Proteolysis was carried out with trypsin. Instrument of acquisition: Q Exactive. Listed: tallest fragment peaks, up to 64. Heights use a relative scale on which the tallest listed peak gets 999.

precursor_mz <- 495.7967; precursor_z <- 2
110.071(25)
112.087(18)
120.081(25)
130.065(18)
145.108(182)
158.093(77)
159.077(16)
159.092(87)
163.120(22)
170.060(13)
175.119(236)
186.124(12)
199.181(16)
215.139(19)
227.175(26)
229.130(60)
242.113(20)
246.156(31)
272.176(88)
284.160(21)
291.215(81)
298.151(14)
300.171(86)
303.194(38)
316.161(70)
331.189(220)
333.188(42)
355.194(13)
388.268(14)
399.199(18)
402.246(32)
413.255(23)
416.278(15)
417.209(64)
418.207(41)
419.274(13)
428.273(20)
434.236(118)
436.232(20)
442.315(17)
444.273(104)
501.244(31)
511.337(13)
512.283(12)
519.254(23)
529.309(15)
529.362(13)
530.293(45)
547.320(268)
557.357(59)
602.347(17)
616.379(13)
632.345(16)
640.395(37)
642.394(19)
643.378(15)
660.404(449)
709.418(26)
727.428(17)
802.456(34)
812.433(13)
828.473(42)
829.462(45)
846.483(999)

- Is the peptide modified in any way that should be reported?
  Yes; an iTRAQ 4-plex tag on the N-terminus.

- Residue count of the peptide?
  7 residues long.

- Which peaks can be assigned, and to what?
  [(175.12, "y1"), (246.16, "y2"), (333.19, "y3"), (434.24, "y4"), (547.32, "y5"), (660.40, "y6"), (331.19, "b1"), (444.27, "b2"), (557.36, "b3"), (158.09, "y1-17"), (229.13, "y2-17"), (316.16, "y3-17"), (417.21, "y4-17"), (529.31, "y5-18"), (530.29, "y5-17"), (642.39, "y6-18"), (643.38, "y6-17"), (640.40, "b4-18"), (727.43, "b5-18"), (303.19, "a1"), (416.28, "a2"), (529.36, "a3"), (159.08, "int(SA)"), (199.18, "int(IL-28)"), (215.14, "int(LT)"), (227.18, "int(IL)"), (112.09, "Imm-R-17"), (159.09, "Imm-W"), (145.11, "intact tag")]

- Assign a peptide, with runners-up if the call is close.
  {"[+144.1021]-WILTSAR": "firm, 98%"}